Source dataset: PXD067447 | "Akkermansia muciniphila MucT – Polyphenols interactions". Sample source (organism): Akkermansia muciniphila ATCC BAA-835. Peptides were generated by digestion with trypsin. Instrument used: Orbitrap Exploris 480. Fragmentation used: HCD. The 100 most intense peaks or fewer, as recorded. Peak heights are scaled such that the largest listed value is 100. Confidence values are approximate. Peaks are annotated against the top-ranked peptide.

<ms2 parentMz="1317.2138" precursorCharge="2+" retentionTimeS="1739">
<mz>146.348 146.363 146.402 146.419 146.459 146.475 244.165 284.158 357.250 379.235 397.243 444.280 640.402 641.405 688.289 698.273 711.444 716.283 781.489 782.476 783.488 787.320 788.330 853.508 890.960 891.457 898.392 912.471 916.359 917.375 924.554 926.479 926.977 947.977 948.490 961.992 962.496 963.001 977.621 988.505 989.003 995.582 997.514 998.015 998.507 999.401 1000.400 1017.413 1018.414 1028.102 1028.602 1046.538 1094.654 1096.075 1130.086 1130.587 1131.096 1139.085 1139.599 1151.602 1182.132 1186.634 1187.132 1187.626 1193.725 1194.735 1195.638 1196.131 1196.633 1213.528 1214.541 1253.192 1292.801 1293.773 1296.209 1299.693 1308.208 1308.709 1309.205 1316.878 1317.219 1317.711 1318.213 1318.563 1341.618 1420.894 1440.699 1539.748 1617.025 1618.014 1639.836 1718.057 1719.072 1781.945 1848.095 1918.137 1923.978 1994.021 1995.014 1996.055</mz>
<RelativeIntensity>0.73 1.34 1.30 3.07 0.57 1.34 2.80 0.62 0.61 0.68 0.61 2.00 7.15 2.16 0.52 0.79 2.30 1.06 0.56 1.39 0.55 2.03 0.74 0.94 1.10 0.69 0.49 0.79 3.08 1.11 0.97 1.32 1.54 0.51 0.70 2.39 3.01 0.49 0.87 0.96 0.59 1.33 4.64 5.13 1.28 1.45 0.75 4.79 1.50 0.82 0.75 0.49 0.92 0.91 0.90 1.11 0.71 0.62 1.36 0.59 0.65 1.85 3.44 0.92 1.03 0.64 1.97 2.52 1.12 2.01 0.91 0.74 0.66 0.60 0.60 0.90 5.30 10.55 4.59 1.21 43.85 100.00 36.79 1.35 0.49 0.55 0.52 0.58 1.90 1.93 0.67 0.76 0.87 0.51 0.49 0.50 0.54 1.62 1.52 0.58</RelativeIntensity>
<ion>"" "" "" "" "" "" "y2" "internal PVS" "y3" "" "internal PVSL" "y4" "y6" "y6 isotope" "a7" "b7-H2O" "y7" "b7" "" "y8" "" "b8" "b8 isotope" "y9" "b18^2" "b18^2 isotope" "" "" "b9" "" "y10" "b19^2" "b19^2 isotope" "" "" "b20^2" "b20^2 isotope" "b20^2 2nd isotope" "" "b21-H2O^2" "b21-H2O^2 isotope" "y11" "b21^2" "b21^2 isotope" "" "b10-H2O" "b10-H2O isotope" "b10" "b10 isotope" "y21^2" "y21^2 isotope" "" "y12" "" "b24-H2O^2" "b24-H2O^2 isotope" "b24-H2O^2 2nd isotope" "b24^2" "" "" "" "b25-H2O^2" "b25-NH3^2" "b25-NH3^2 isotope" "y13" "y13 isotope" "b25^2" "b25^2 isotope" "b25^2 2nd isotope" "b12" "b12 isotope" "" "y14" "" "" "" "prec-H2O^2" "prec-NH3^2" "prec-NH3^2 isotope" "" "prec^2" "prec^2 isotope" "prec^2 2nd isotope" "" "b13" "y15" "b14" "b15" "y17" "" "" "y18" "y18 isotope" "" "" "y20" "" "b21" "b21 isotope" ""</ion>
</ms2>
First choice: ETSSSSHAETPVKVVVAAAAAPVSLPK
Estimated probability: 99%
Alternatives: none close
PTMs: none
Molecular formula: C115H193N31O39
Monoisotopic mass: 2632.4072 Da
Intensity explained: 91%
Protein: PA14 domain-containing protein (Amuc_1246, B2URI6)
Order not shown by the fragments: E1-S6, P11-V12, P22-V23, P26-K27